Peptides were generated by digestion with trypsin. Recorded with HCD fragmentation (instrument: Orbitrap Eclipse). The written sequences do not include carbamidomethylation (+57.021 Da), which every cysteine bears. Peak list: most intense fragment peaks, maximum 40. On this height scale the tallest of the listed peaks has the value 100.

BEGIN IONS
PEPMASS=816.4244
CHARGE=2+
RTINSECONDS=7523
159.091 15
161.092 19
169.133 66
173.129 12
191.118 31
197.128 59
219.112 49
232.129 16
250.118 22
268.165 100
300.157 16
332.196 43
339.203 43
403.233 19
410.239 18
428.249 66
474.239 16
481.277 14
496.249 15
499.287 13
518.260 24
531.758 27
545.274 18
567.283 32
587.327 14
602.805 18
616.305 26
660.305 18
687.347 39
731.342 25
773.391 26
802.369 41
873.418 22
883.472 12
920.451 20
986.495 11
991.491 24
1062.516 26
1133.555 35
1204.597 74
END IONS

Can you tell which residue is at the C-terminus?
Alanine, i.e. A.

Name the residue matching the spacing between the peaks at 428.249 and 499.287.
The step is 71.038; alanine (A) has residue mass 71.037 and matches it.

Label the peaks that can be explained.
268.165  int APV
1204.597  b13
169.133  int PV-CO
428.249  y5
197.128  int PV
219.112  b2
339.203  int AAPV
332.196  b3
1133.555  b12
191.118  a2
773.391  b8
1062.516  b11
991.491  b10
518.260  b5
920.451  b9
403.233  b4
161.092  y2
545.274  int PSAFAA
232.129  y3
300.157  int LAD
499.287  y6

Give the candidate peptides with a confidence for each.
AFLADPSAFAAAAPVAAA (prob. 99%)

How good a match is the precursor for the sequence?
Compared with the calculated m/z (816.4250), the error amounts to -0.8 ppm.

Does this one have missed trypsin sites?
Missed cleavages: none.

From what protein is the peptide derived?
Translational activator GCN1-like protein (H671_4g13390, A0A061I4X0), residues 102 to 119; number of other genes with the same peptide: 2.

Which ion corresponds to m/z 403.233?
The m/z 403.233 peak is b4, meaning the first 4 residues (AFLA), charge 1+.